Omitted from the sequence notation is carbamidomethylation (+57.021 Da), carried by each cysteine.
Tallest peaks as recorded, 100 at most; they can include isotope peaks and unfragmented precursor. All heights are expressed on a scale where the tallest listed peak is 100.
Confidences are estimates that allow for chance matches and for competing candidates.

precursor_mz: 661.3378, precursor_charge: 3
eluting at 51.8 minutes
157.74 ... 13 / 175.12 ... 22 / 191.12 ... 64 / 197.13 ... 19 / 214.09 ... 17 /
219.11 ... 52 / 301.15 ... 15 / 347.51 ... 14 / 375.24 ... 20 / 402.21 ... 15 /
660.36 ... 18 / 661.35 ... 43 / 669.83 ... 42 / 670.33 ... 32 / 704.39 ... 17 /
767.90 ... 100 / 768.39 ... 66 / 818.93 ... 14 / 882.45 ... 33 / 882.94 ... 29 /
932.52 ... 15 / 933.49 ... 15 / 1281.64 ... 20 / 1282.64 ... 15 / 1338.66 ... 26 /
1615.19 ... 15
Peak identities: 175.12 -> y1 | 191.12 -> a2 | 197.13 -> internal-PV | 219.11 -> b2 | 301.15 -> internal-AAGT | 375.24 -> y3 | 669.83 -> y12++ | 670.33 -> y12++ isotope | 704.39 -> y6 | 767.90 -> y14++ | 882.45 -> y17++ | 932.52 -> y8 | 1281.64 -> y11 | 1282.64 -> y11 isotope | 1338.66 -> y12
Interpretation: FAAGTPVGPDHEVTLDSLR (prob. 0.90)
Modifications: none
Precursor error: +0.5 ppm
Organism: Aspergillus brasiliensis
Precursor neutral mass: 1980.992 Da
Stretches of unproven order: F1-A2, A3-T5, P6-V7, P9-H11, E12-V13, T14-D16, S17-L18

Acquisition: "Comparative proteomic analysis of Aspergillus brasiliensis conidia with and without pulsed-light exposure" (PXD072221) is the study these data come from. Species: Aspergillus brasiliensis CBS 101740. Experimental condition: strain: CBS 101740; material: conidia; treatment: pulsed light; dose: 1.24 J/cm2. The peptides result from digestion with trypsin. Recorded on Q Exactive HF.